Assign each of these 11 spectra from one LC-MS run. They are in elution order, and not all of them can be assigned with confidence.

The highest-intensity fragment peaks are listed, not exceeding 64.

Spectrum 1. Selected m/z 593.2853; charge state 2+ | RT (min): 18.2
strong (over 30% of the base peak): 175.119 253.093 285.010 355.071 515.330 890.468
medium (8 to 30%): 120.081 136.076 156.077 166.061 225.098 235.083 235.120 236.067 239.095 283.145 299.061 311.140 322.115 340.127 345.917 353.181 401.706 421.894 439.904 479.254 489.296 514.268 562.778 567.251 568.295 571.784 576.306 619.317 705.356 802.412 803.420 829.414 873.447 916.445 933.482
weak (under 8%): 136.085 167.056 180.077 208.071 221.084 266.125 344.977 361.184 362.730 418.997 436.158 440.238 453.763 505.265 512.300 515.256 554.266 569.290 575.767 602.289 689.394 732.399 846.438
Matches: {"DHSNLSK(+43.01)ADR": "85%"}
Modifications: carbamylation on K7
Share of listed intensity explained: 33%
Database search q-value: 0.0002
Explained peaks: 175.119 = y1, 225.098 = a2, 235.083 = b2-H2O, 253.093 = b2, 322.115 = b3-H2O, 340.127 = b3, 361.184 = y3, 436.158 = b4-H2O, 514.268 = y4-H2O, 515.256 = y4-NH3, 567.251 = b5, 602.289 = y5-NH3, 619.317 = y5, 732.399 = y6, 829.414 = y7-NH3, 846.438 = y7, 916.445 = y8-NH3, 933.482 = y8

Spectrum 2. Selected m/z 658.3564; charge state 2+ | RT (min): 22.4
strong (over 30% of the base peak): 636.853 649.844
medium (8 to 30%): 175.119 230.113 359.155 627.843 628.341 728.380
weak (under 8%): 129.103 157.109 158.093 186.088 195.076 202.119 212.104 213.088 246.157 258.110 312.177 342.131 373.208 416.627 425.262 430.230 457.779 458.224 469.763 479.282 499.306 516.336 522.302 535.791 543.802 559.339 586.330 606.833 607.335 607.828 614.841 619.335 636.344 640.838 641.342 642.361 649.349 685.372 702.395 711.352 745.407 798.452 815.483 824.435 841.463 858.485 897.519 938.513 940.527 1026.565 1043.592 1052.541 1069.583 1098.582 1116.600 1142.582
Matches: {"TQEVLGEK(+43.01)GRR": "75%"}
Explained peaks: 157.109 = y1-H2O, 158.093 = y1-NH3, 175.119 = y1, 202.119 = a2, 212.104 = b2-H2O, 213.088 = b2-NH3, 230.113 = b2, 258.110 = int(QE), 342.131 = b3-NH3, 359.155 = b3, 373.208 = y6^2, 430.230 = a4, 458.224 = b4, 479.282 = y8^2, 543.802 = y9^2, 559.339 = y4, 607.828 = y10^2, 649.349 = prec-H2O^2, 649.844 = prec-NH3^2, 728.380 = y6-NH3, 745.407 = y6, 841.463 = y7-NH3, 858.485 = y7, 940.527 = y8-NH3, 1069.583 = y9-NH3

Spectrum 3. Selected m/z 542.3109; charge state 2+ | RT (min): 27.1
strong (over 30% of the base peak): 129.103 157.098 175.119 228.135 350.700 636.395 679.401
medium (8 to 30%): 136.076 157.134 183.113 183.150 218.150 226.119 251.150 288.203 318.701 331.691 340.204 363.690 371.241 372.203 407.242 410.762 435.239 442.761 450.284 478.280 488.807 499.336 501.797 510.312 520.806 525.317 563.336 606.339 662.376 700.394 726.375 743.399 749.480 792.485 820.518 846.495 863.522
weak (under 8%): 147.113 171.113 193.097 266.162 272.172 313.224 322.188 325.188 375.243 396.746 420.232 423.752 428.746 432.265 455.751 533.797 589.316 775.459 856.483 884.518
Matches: {"GVALHK(+43.01)M(+15.99)IR": "90%"}
Modifications: carbamylation on K6 and oxidation on M7
Share of listed intensity explained: 57%
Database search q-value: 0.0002
Explained peaks: 129.103 = a2, 157.098 = b2, 171.113 = int(VA), 175.119 = y1, 228.135 = b3, 251.150 = int(LH), 288.203 = y2, 322.188 = int(ALH), 340.204 = y5-CH4SO^2, 363.690 = y5-NH3^2, 371.241 = y3-CH4SO, 372.203 = y5^2, 396.746 = y6-CH4SO^2, 420.232 = y6-NH3^2, 428.746 = y6^2, 435.239 = y3, 450.284 = a5, 455.751 = y7-NH3^2, 478.280 = b5, 510.312 = prec-CH4SO^2, 533.797 = prec-NH3^2, 589.316 = y4-NH3, 606.339 = y4, 679.401 = y5-CH4SO, 726.375 = y5-NH3, 743.399 = y5, 792.485 = y6-CH4SO, 856.483 = y6, 863.522 = y7-CH4SO

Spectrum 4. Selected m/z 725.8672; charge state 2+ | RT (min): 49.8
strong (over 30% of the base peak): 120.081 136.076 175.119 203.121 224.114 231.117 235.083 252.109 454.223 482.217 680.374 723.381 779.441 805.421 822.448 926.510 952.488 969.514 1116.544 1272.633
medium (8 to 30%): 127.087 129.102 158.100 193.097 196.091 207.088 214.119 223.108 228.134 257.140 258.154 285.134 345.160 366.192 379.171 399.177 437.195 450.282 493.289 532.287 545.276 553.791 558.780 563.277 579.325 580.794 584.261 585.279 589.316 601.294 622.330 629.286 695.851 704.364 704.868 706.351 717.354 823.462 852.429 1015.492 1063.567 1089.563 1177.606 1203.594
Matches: {"MVNHFVTEFK(+43.01)R": "70%"}
Explained peaks: 120.081 = immonium F, 175.119 = y1, 203.121 = a2, 231.117 = b2, 345.160 = b3, 399.177 = int(NHF), 454.223 = a4, 482.217 = b4, 493.289 = y3, 545.276 = y8-NH3^2, 553.791 = y8^2, 601.294 = a5, 622.330 = y4, 629.286 = b5, 706.351 = y5-NH3, 717.354 = prec-NH3^2, 723.381 = y5, 805.421 = y6-NH3, 822.448 = y6, 952.488 = y7-NH3, 969.514 = y7, 1203.594 = y9-NH3

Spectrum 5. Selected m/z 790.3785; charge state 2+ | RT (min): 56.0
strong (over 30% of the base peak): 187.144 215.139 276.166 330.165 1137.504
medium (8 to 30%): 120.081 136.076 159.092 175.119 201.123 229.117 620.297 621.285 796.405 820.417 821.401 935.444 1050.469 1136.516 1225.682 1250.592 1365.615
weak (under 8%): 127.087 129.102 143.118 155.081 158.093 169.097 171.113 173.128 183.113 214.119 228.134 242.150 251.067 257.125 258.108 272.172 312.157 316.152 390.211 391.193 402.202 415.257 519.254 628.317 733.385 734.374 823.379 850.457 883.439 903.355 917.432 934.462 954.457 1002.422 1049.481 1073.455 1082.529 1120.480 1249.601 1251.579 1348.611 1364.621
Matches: {"TLDLSDNSITEN(+0.98)TR": "50%", "TLDLSDN(+0.98)SITENTR": "45%"}
The site of the modification is ambiguous.
Explained peaks under the best match: 158.093 = y1-NH3, 173.128 = int(LS-CO), 175.119 = y1, 183.113 = int(LS-H2O), 187.144 = a2, 201.123 = int(LS), 215.139 = b2, 229.117 = int(LD), 276.166 = y2, 312.157 = b3-H2O, 316.152 = int(DLS), 330.165 = b3, 391.193 = y3, 402.202 = y7-H2O^2, 621.285 = y5, 734.374 = y6, 821.401 = y7, 917.432 = y8-H2O, 935.444 = y8, 1050.469 = y9, 1120.480 = y10-NH3, 1137.504 = y10, 1250.592 = y11, 1365.615 = y12

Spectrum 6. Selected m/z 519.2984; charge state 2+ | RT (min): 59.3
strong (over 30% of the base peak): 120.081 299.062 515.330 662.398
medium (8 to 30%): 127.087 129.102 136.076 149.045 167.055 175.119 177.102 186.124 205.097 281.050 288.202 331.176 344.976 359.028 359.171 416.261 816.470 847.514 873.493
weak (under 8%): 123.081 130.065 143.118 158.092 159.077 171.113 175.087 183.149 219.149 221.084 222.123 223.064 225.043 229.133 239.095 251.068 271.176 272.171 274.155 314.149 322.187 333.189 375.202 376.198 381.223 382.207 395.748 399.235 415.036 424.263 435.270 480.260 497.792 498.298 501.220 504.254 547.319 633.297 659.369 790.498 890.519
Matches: none found

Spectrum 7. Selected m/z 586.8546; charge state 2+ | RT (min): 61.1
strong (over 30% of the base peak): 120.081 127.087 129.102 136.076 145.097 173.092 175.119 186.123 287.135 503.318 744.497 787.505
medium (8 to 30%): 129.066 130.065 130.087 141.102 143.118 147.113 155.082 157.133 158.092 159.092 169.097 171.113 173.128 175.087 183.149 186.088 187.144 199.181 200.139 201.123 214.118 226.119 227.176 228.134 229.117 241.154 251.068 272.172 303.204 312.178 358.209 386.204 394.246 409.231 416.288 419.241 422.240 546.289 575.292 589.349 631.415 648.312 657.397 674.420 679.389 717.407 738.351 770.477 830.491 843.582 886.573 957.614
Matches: {"TANVLK(+43.01)SLGVK": "90%"}
Modifications: carbamylation on K6
Share of listed intensity explained: 35%
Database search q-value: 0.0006
Explained peaks: 129.102 = y1-H2O, 130.087 = y1-NH3, 145.097 = a2, 147.113 = y1, 155.082 = b2-H2O, 173.092 = b2, 287.135 = b3, 303.204 = y3, 358.209 = a4, 386.204 = b4, 416.288 = y4, 503.318 = y5, 657.397 = y6-NH3, 674.420 = y6, 770.477 = y7-NH3, 787.505 = y7, 886.573 = y8

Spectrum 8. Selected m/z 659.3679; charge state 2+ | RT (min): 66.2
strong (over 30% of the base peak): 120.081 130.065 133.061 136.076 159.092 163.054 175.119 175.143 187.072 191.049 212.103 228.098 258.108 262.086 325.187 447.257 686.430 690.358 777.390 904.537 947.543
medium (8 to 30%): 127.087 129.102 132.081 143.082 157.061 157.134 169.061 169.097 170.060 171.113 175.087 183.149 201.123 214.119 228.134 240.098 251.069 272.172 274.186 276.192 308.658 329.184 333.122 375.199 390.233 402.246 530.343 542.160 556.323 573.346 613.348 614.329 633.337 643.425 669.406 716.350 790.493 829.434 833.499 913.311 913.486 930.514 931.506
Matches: {"EGAINFLK(+43.01)QVR": "90%"}
Modifications: carbamylation on K8
Share of listed intensity explained: 27%
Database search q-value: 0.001
Explained peaks: 120.081 = immonium F, 169.061 = b2-H2O, 175.119 = y1, 187.072 = b2, 240.098 = b3-H2O, 258.108 = b3, 274.186 = y2, 402.246 = y3, 556.323 = y4-NH3, 573.346 = y4, 669.406 = y5-NH3, 686.430 = y5, 833.499 = y6, 930.514 = y7-NH3, 947.543 = y7

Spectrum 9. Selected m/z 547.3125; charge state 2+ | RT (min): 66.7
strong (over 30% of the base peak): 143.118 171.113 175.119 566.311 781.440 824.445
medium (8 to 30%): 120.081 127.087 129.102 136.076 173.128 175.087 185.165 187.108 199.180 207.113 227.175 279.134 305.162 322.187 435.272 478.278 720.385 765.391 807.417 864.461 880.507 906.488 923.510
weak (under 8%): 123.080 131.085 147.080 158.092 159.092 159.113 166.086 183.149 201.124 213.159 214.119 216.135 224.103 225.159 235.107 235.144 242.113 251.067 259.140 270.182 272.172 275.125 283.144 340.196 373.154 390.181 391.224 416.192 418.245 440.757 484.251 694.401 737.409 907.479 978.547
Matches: {"GIVSK(+43.01)MIFR": "90%"}
Modifications: carbamylation on K5
Share of listed intensity explained: 57%
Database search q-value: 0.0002
Explained peaks: 120.081 = immonium F, 143.118 = a2, 158.092 = y1-NH3, 159.113 = int(VS-CO), 171.113 = b2, 175.119 = y1, 185.165 = int(IV-CO), 187.108 = int(VS), 213.159 = int(IV), 259.140 = int(SK(+43.01)), 270.182 = b3, 305.162 = y2-NH3, 322.187 = y2, 390.181 = int(SK(+43.01)M), 418.245 = y3-NH3, 435.272 = y3, 566.311 = y4, 720.385 = y5-NH3, 737.409 = y5, 807.417 = y6-NH3, 824.445 = y6, 906.488 = y7-NH3, 923.510 = y7

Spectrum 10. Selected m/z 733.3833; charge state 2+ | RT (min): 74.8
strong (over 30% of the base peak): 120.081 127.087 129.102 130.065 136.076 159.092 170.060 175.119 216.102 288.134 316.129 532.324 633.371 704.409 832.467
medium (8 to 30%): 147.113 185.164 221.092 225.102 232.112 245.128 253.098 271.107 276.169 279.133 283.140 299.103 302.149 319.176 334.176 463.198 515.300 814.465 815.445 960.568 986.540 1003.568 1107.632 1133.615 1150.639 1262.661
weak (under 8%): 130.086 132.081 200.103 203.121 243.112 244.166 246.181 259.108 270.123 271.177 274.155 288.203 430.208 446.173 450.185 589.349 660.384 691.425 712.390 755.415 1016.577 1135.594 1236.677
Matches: {"WEFK(+43.01)QATPFLR": "90%"}
Modifications: carbamylation on K4
Share of listed intensity explained: 57%
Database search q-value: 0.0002
Explained peaks: 120.081 = immonium F, 159.092 = immonium W, 175.119 = y1, 200.103 = int(QA), 245.128 = int(PF), 271.177 = y2-NH3, 288.134 = a2, 288.203 = y2, 316.129 = b2, 319.176 = int(FK(+43.01)), 463.198 = b3, 515.300 = y4-NH3, 532.324 = y4, 633.371 = y5, 704.409 = y6, 814.465 = y7-H2O, 815.445 = y7-NH3, 832.467 = y7, 986.540 = y8-NH3, 1003.568 = y8, 1133.615 = y9-NH3, 1150.639 = y9, 1262.661 = y10-NH3

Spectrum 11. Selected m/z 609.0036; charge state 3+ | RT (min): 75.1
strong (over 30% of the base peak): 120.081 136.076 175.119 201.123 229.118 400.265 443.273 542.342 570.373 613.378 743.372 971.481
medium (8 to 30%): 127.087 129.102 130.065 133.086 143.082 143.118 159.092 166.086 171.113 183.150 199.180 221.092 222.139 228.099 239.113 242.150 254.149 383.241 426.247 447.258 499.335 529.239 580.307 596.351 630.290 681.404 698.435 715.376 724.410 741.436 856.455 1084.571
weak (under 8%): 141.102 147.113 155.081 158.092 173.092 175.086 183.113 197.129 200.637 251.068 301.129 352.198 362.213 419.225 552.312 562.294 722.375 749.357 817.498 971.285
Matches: {"DLLTHYLDIQAVPK(+43.01)R": "90%"}
Modifications: carbamylation on K14
Share of listed intensity explained: 65%
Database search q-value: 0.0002
Explained peaks: 136.076 = immonium Y, 143.118 = int(AV-CO), 158.092 = y1-NH3, 171.113 = int(AV), 175.119 = y1, 197.129 = int(VP), 201.123 = a2, 222.139 = y3^2, 229.118 = b2, 239.113 = int(TH), 242.150 = int(IQ), 301.129 = int(HY), 352.198 = int(LTH), 426.247 = y3-NH3, 443.273 = y3, 529.239 = int(HYLD), 542.342 = y4, 552.312 = a5, 562.294 = b5-H2O, 580.307 = b5, 596.351 = y5-NH3, 613.378 = y5, 715.376 = a6, 724.410 = y6-NH3, 741.436 = y6, 743.372 = b6, 856.455 = b7, 971.481 = b8, 1084.571 = b9

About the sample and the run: The study examines the function and protein binding partners of the bacterial sulfonolipid IOR-1A, an inhibitor of rosette formation in the choanoflagellate Salpingoeca rosetta. Synthetic photoaffinity IOR probes were applied to live cells or lysates of S. rosetta and of the bacteria Algoriphagus machipongonensis and Echinicola pacifica. After UV crosslinking, probe-bound proteins were enriched and identified by chemical proteomics. Proteolytic enzyme: trypsin.